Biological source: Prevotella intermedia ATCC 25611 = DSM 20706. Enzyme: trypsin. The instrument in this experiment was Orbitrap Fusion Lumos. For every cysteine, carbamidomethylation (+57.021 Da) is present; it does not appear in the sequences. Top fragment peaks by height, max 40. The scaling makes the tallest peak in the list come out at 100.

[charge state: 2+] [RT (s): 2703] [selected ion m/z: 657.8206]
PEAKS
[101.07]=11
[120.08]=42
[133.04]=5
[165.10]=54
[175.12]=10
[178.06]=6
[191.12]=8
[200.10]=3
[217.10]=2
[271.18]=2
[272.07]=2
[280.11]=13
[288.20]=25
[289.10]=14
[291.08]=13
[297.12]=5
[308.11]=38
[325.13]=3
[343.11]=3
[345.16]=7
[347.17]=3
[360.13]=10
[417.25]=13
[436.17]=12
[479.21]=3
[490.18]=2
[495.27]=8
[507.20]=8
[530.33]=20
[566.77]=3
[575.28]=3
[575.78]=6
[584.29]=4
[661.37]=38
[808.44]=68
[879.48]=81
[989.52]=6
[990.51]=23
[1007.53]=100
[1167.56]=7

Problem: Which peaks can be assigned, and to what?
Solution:
1007.53  y8
879.48  y7
808.44  y6
120.08  immonium F
308.11  b2
661.37  y5
288.20  y2
990.51  y8-17
530.33  y4
289.10  internal-CQ
280.11  a2
417.25  y3
436.17  b3
101.07  immonium Q
175.12  y1
360.13  internal-CQA
507.20  b4
495.27  y8-18^2
1167.56  y9
989.52  y8-18
575.78  y9-17^2
133.04  immonium C(cam)
584.29  y9^2
575.28  y9-18^2
200.10  internal-QA
347.17  internal-QAF
479.21  a4
490.18  b4-17
271.18  y2-17

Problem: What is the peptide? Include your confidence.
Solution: {"FCQAFMLELR": "99%"}

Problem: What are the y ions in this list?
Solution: y1, y2, y3, y4, y5, y6, y7, y8 and y9.

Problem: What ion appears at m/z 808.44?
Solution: What appears at m/z 808.44 is y6, namely the last 6 residues (FMLELR), charge 1+.

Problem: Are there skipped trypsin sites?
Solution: The peptide contains none.